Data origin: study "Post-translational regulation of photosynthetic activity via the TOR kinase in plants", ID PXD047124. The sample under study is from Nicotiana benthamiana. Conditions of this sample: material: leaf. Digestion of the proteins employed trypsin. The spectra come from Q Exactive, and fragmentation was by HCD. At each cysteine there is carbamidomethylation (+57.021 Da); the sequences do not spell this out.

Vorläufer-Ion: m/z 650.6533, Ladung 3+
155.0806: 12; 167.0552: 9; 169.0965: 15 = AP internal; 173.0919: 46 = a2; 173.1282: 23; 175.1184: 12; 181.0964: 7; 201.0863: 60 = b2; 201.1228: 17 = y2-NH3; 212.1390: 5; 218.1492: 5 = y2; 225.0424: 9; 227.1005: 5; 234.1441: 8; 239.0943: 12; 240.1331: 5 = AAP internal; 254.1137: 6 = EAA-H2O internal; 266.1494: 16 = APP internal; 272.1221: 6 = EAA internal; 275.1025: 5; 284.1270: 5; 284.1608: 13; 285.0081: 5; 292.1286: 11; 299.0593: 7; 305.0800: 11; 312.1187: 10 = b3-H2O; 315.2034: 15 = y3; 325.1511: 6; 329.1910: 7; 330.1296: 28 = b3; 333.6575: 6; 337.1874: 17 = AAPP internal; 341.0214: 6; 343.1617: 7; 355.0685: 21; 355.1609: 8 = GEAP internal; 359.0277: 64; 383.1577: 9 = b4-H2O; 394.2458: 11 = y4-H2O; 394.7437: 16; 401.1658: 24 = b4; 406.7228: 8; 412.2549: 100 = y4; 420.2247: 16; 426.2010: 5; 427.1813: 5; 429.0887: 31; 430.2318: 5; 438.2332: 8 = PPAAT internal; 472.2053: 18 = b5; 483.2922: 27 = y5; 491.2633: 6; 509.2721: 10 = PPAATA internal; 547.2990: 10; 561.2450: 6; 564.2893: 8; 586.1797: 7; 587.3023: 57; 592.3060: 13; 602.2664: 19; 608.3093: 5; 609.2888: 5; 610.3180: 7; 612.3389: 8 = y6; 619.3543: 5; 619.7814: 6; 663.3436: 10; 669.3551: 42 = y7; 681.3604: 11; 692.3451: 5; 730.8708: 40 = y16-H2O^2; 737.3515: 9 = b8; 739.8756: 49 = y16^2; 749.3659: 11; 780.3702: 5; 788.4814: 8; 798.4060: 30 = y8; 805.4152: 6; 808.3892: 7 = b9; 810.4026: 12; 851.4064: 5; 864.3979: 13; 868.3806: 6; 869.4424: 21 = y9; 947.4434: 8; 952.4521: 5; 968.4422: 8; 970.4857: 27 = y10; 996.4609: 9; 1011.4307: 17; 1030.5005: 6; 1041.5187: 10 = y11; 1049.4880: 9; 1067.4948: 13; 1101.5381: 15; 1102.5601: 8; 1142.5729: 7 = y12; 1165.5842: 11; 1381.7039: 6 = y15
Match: AEEAAPPAATATAEGEAPPAK - 99%
Precursor mass error: +0.1 ppm; Share of listed intensity explained: 50%; Precursor neutral mass: 1948.938 Da; Peptide ends: one end was not made by the enzyme; Residues whose order the peaks leave open: A1-E2, P7-A8, A20-K21